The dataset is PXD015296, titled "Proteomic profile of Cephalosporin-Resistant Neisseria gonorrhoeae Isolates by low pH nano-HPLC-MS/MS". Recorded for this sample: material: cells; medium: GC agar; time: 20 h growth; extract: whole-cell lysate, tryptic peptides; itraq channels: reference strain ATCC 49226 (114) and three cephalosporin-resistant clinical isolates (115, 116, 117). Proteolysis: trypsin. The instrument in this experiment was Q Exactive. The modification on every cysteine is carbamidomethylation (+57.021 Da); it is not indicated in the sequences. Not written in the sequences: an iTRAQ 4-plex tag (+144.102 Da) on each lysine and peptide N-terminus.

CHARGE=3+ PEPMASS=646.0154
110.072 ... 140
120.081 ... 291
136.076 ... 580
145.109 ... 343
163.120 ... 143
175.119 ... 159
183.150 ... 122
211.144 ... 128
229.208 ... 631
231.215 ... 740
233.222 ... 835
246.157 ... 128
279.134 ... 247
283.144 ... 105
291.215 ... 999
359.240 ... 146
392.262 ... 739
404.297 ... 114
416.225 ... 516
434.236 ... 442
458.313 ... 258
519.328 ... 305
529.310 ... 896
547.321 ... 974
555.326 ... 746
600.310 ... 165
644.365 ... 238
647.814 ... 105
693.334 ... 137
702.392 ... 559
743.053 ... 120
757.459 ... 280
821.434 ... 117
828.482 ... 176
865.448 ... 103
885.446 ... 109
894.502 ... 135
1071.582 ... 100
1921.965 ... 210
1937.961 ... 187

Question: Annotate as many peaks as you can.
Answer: y1 291.215, y2 392.262, y3 555.326, y4 702.392, y5 865.448, b1 246.157, b3 434.236, b4 547.321, b5 644.365, b6 757.459, b9 1071.582, b3-H2O 416.225, b4-H2O 529.310, a4 519.328, int IP-CO 183.150, int IP 211.144, immonium F 120.081, immonium Y 136.076, intact tag 145.109

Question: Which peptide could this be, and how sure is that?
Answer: TTSIPLAENYFYTK
Match probability: 99%
Other possibilities: -